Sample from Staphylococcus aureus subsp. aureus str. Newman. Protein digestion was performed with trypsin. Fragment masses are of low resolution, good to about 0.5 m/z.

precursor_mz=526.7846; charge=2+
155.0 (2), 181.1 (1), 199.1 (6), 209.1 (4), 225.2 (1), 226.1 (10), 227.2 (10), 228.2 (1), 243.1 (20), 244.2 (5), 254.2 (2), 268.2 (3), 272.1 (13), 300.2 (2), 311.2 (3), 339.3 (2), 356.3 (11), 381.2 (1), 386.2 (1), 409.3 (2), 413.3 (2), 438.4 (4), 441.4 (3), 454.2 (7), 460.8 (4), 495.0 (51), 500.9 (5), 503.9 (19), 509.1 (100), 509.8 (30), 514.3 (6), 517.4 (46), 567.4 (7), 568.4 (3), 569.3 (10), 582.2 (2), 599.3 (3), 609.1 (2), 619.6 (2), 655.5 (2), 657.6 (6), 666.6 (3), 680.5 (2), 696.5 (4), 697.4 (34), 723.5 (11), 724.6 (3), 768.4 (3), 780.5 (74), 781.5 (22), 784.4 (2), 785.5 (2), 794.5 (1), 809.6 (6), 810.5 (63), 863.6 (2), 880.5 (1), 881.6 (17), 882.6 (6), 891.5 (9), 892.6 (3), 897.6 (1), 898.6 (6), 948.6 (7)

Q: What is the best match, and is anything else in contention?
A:
1. NQIQDWIK[Label:13C(6)15N(2)] | 99%

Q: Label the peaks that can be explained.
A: 226.1 [b2-NH3], 243.1 [b2], 268.2 [y2], 339.3 [b3-NH3], 356.3 [b3], 454.2 [y3], 517.4 [parent-H2O^2], 569.3 [y4], 599.3 [b5], 697.4 [y5], 768.4 [b6-NH3], 785.5 [b6], 810.5 [y6], 881.6 [b7-NH3], 882.6 [b7-NH3 M+1], 898.6 [b7]

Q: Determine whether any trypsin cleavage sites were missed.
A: Zero.

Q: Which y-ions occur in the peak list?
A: y2, y3, y4, y5 and y6.